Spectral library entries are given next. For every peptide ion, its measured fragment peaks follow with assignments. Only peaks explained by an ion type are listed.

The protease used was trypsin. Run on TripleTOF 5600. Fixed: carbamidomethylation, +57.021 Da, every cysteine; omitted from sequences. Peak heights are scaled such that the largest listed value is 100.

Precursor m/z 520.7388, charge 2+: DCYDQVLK
894.362=12% (b7),
765.414=100% (y6),
602.348=35% (y5),
470.305=12% (y4-17),
359.266=12% (y3),
343.163=9% (internal DQV),
279.099=12% (internal YD),
276.065=29% (b2),
260.198=18% (y2),
244.093=24% (internal DQ)
Probability correct: 98%

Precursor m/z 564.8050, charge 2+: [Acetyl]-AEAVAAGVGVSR
886.513=7% (y10),
815.471=32% (y9),
768.394=4% (b9),
716.405=100% (y8),
698.398=3% (y8-18),
645.367=37% (y7),
612.303=10% (b7),
574.331=50% (y6),
555.281=17% (b6),
517.302=13% (y5),
484.237=27% (b5),
418.241=20% (y4),
413.205=50% (b4),
400.230=6% (y4-18),
385.208=5% (a4),
361.222=5% (y3),
314.133=70% (b3),
296.123=5% (b3-18),
286.142=5% (a3),
262.150=5% (y2),
245.127=5% (y2-17),
243.098=58% (b2),
175.117=6% (y1),
102.056=11% (Imm-E)
Probability correct: 99%

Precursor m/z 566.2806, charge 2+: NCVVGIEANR
857.478=46% (y8),
758.415=82% (y7),
741.391=6% (y7-17),
659.344=100% (y6),
602.318=11% (y5),
509.267=9% (y9^2),
374.149=57% (b3),
360.205=14% (y3),
275.079=71% (b2)
Probability correct: 99%

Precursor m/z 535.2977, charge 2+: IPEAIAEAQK
956.498=47% (y9),
859.448=85% (y8),
842.426=13% (y8-17),
841.455=5% (y8-18),
730.408=96% (y7),
659.370=28% (y6),
546.288=49% (y5),
529.257=7% (y5-17),
482.261=9% (internal PEAIA),
478.757=100% (y9^2),
411.223=19% (b4),
346.207=21% (y3),
340.187=11% (b3),
298.141=49% (internal PEA),
275.176=18% (y2),
272.124=14% (internal AEA),
258.144=28% (y2-17),
227.102=64% (internal PE),
201.085=19% (internal EA),
199.109=31% (internal PE-28),
147.114=8% (y1),
130.089=7% (y1-17)
Probability correct: 99%

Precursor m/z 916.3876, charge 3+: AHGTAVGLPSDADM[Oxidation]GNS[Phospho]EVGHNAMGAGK
2747.155=100% (precursor),
2539.056=3% (y26),
2309.944=2% (y23),
2040.780=5% (y20),
1942.810=4% (y20-98),
1221.040=1% (y26-98^2),
1191.018=1% (y24^2),
1106.498=3% (y23-98^2),
1105.952=3% (y22^2),
842.398=7% (y9),
785.378=2% (y8),
778.307=2% (y15^2),
707.386=10% (b8),
689.374=2% (b8-18),
679.388=2% (a8),
648.301=2% (y7),
594.304=3% (b7),
537.278=10% (b6),
534.266=3% (y6),
509.283=1% (a6),
486.181=3% (internal PSDAD),
463.234=3% (y5),
438.208=5% (b5),
420.195=2% (b5-18),
367.170=3% (b4),
332.191=4% (y4),
266.124=2% (b3),
209.105=6% (b2),
204.134=1% (y2),
129.103=2% (y1-18)
Probability correct: 95%